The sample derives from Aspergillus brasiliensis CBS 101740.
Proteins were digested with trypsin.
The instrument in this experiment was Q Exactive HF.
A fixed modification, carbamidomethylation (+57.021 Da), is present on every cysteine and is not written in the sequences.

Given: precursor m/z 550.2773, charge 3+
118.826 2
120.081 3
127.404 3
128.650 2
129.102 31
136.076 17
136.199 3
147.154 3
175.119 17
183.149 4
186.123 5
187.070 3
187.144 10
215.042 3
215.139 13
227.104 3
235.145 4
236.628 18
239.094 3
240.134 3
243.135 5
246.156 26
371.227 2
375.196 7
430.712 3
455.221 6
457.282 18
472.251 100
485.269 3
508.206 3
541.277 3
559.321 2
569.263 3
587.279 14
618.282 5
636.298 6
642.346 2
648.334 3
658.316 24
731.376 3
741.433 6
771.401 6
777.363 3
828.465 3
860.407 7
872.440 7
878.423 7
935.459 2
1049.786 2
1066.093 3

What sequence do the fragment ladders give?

The precursor, m/z 550.2773 with charge state 3+, has neutral mass 1647.810 Da.

Take water plus a proton (19.018) as the start and read the y series from the C-terminus:
y1 175.119: +156.101 = R
y2 246.156: +71.037 = A
y3 375.196: +129.040 = E
y4 472.251: +97.055 = P
y5 587.279: +115.028 = D
y6 658.316: +71.037 = A
y7 771.401: +113.085 = L/I
y8 872.440: +101.039 = T
MH+ exceeds the last y ion by 776.38, corresponding to a gap, left open

For the b series, read from the N-terminus and start from a proton (1.007):
b2 243.135: +242.128 = a gap that fits E + L/I, or K + N (order open)
b3 371.227: +128.092 = K
b4 485.269: +114.042 = N
b5 648.334: +163.065 = Y
b6 777.363: +129.029 = E
b7 878.423: +101.060 = T

These steps get as far as [242.128]KNYETLADPEAR, leaving the gaps open. I and L are not distinguished.

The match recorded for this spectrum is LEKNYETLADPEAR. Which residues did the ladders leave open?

- LE: calculated 242.127, observed 242.128
Whole peptide: calculated 1647.810 Da, measured 1647.810.

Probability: 99%
Peak annotations: 136.076 [Imm-Y]; 175.119 [y1]; 187.070 [int AD]; 215.139 [a2]; 227.104 [int PE]; 236.628 [y4(2+)]; 243.135 [b2]; 246.156 [y2]; 371.227 [b3]; 375.196 [y3]; 430.712 [b7-18(2+)]; 455.221 [y4-17]; 472.251 [y4]; 485.269 [b4]; 508.206 [int NYET]; 569.263 [y5-18]; 587.279 [y5]; 648.334 [b5]; 658.316 [y6]; 771.401 [y7]; 777.363 [b6]; 860.407 [b7-18]; 872.440 [y8]; 878.423 [b7]